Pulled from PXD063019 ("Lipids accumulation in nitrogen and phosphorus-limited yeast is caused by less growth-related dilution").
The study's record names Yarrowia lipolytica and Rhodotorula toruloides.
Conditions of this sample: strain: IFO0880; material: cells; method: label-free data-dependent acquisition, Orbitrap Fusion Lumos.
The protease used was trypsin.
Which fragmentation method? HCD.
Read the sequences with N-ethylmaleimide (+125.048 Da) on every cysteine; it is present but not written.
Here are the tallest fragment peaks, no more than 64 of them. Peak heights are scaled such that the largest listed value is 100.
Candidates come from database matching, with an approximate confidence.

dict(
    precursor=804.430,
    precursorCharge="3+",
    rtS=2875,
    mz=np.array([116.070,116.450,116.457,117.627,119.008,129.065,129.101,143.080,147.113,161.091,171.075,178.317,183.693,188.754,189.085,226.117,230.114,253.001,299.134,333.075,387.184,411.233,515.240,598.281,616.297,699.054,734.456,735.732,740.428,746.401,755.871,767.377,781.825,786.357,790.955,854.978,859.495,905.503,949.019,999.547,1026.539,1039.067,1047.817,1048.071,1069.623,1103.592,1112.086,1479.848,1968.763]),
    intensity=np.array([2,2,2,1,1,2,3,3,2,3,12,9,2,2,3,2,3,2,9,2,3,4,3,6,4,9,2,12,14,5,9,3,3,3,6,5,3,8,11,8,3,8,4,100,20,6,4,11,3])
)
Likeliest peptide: STQPTSTQTPANKPIISLAAQEK
Confidence in the match: very strong, 99%
Mods: none; Chemical formula: C103H175N29O37; Theoretical neutral mass: 2410.2704 Da; Share of listed intensity explained: 78%; Backbone bonds with an ion: 12 of 22; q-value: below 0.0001; Observed mass: 2410.268 Da; Specificity: one end was not made by the enzyme; Order not fixed by the main ion series: S1-T2, P10-K13, P14-I15, S17-E22
Ions assigned: 1048.071 -> y20++ | 1069.623 -> y10 | 740.428 -> y14++ | 171.075 -> b2-H2O | 1479.848 -> y14 | 949.019 -> y18++ | 699.054 -> y20+++ | 299.134 -> b3-H2O | 905.503 -> y17++ | 999.547 -> y19++ | 1039.067 -> y20-H2O++ | 790.955 -> y15++ | 1103.592 -> y21-NH3++ | 746.401 -> y7 | 854.978 -> y16++ | 411.233 -> int PANK | 1112.086 -> y21++ | 189.085 -> b2 | 143.080 -> int AA | 129.101 -> y1-H2O | 230.114 -> int TQ | 387.184 -> y3-NH3 | 859.495 -> y8 | 161.091 -> a2 | 515.240 -> b5 | 226.117 -> int QP | 147.113 -> y1